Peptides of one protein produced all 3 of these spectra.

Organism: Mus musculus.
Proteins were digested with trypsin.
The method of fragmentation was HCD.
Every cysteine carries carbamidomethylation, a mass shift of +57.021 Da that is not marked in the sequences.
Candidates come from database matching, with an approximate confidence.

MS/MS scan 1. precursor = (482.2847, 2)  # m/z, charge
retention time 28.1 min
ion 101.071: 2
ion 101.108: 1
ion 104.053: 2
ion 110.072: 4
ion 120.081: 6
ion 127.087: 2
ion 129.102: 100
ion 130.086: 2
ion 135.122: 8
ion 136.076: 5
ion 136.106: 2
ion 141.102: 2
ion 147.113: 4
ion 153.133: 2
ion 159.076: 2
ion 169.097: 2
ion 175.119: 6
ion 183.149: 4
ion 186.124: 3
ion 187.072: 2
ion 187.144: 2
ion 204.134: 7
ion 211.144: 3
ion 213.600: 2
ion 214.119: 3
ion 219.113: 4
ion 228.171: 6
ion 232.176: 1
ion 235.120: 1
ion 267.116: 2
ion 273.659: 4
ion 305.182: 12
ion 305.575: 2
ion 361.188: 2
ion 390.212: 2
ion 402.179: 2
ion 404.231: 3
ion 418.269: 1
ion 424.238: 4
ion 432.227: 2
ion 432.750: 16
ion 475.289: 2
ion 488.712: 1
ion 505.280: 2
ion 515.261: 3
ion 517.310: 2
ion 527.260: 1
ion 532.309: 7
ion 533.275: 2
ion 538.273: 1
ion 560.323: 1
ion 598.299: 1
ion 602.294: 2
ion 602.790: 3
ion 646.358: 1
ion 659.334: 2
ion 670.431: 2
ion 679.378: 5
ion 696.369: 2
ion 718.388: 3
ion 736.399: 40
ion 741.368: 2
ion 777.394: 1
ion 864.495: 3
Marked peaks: 129.102 (y(1)-H2O), 736.399 (y(8)), 432.750 (y(9)++), 305.182 (y(3)), 532.309 (y(6)), 204.134 (y(2)), 120.081 (immonium F), 228.171 (b(2)), 679.378 (y(7)), 424.238 (y(9)-NH3++), 147.113 (y(1)), 273.659 (b(6)++), 186.124 (y(2)-H2O), 211.144 (b(2)-NH3), 864.495 (y(9)), 718.388 (y(8)-H2O), 130.086 (y(1)-NH3), 475.289 (y(5)), 390.212 (int. KGFG), 418.269 (y(4)), 101.108 (immonium K)
Proposed sequence: VKGFGGLTGK
P(correct): 0.99

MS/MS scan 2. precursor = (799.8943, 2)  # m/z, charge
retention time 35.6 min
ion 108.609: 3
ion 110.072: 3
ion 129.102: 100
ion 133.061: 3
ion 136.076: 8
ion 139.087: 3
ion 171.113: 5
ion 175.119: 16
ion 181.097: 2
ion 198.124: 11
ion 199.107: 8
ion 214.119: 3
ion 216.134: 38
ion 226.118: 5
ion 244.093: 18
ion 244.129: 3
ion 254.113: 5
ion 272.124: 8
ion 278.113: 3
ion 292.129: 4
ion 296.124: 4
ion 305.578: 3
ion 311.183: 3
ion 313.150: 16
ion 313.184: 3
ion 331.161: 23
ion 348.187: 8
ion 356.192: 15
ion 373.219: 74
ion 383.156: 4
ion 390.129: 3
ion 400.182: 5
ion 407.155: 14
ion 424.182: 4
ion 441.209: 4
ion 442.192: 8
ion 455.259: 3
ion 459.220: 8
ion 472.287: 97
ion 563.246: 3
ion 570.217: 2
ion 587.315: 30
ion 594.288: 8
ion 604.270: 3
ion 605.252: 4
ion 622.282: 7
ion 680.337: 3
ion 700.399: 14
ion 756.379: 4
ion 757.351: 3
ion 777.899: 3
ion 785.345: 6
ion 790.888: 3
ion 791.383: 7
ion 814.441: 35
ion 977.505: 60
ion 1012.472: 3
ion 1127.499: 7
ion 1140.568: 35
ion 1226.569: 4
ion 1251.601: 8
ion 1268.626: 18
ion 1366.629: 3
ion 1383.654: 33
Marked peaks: 472.287 (y(4)), 373.219 (y(3)), 977.505 (y(8)), 216.134 (b(2)), 814.441 (y(7)), 1140.568 (y(9)), 1383.654 (y(11)), 587.315 (y(5)), 331.161 (b(3)), 1268.626 (y(10)), 244.093 (int. DQ), 175.119 (y(1)), 313.150 (b(3)-H2O), 356.192 (y(3)-NH3), 407.155 (int. DQY), 700.399 (y(6)), 198.124 (b(2)-H2O), 594.288 (a(5)), 1251.601 (y(10)-NH3), 442.192 (b(4)-NH3), 199.107 (b(2)-NH3), 459.220 (b(4)), 136.076 (immonium Y), 622.282 (b(5)), 791.383 (p-NH3++), 1127.499 (b(9)), 785.345 (b(6)), 756.379 (y(12)++), 605.252 (b(5)-NH3), 441.209 (b(4)-H2O), 1226.569 (b(10)), 292.129 (int. QY), 604.270 (b(5)-H2O), 757.351 (a(6)), 1012.472 (b(8)), 1366.629 (y(11)-NH3), 278.113 (int. YN), 244.129 (int. KD), 790.888 (p-H2O++), 455.259 (y(4)-NH3), 570.217 (int. DQYY)
Proposed sequence: SKDQYYNIDVPTR
P(correct): 0.99

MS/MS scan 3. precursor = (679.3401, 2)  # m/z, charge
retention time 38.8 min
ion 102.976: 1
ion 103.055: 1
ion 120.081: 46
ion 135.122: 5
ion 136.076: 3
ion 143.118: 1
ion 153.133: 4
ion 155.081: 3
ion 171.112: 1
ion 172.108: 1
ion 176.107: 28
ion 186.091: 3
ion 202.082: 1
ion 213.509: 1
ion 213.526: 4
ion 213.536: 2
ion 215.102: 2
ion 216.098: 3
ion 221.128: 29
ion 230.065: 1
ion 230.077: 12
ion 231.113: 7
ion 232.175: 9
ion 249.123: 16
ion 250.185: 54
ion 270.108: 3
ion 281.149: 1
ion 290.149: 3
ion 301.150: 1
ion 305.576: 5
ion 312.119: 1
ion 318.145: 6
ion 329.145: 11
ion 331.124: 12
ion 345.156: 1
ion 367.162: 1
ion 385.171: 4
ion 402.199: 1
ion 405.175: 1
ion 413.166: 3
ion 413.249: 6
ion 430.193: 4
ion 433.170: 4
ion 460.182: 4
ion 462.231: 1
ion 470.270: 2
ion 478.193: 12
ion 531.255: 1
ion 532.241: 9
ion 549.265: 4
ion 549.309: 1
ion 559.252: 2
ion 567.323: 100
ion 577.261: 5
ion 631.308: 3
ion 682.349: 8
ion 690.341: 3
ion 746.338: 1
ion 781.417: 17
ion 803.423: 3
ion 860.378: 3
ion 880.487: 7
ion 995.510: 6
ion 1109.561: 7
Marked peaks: 567.323 (y(5)), 250.185 (y(2)), 120.081 (immonium F), 221.128 (a(2)), 781.417 (y(7)), 249.123 (b(2)), 230.077 (int. ND), 478.193 (b(4)), 331.124 (int. TND), 329.145 (int. NDV), 232.175 (y(2)-H2O), 682.349 (y(6)), 880.487 (y(8)), 231.113 (b(2)-H2O), 1109.561 (y(10)), 318.145 (int. PGY), 995.510 (y(9)), 413.249 (y(3)), 135.122 (y(1)-H2O), 577.261 (b(5)), 153.133 (y(1)), 433.170 (int. DPGY), 430.193 (int. TNDV), 460.182 (b(4)-H2O), 549.265 (a(5)), 216.098 (int. TN), 155.081 (int. PG), 136.076 (immonium Y), 270.108 (int. DPG), 215.102 (int. DV), 470.270 (y(4)), 559.252 (b(5)-H2O), 202.082 (int. ND-CO), 345.156 (b(3)-H2O)
Proposed sequence: FTNDVVDPGYPK[Label:13C(6)]
P(correct): 0.99

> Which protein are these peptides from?
Proteoglycan 4 (Prg4, Q9JM99).

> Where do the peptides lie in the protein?
FTNDVVDPGYPK (868-879), VKGFGGLTGK (882-891), SKDQYYNIDVPTR (1021-1033).

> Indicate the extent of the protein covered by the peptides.
covered=35; length=1054 residues; coverage=3%